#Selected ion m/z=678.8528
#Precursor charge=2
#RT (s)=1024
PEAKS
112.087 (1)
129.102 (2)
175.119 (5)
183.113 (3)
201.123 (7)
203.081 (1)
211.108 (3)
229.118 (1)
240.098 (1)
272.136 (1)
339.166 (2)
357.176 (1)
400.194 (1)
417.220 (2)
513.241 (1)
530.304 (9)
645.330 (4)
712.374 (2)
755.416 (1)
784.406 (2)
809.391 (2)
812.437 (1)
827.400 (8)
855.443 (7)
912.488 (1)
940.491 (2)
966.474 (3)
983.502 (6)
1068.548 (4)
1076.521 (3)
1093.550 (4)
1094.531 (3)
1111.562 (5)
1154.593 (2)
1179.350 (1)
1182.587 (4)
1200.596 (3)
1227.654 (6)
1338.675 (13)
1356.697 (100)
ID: EVQQARDLQNR, probability 99%
Calculated monoisotopic mass: 1355.6906 Da
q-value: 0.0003
Organism: Homo sapiens
Measured neutral mass: 1355.691 Da
Order taken from the database: Q4-R6
What each peak is:
- y1, 175.12
- y3, 417.22
- y4, 530.30
- y5, 645.33
- y10, 1227.65
- b2, 229.12
- b3, 357.18
- b6, 712.37
- b7, 827.40
- b8, 940.49
- b9, 1068.55
- b10, 1182.59
- y2-NH3, 272.14
- y3-NH3, 400.19
- y6-NH3, 784.41
- y7-NH3, 855.44
- y8-NH3, 983.50
- y9-NH3, 1111.56
- b2-H2O, 211.11
- b3-H2O, 339.17
- b7-H2O, 809.39
- a2, 201.12
- a8, 912.49
- a10, 1154.59
- parent, 1356.70
- immonium R-NH3, 112.09

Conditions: Species sampled: Homo sapiens. The sample: material: lung tumor tissue; clinical group: non-small cell lung carcinoma; extract: MHC class I immunoprecipitation (W6/32), eluted peptides. These peptides were analyzed without prior protease digestion. The data come from orbitrap.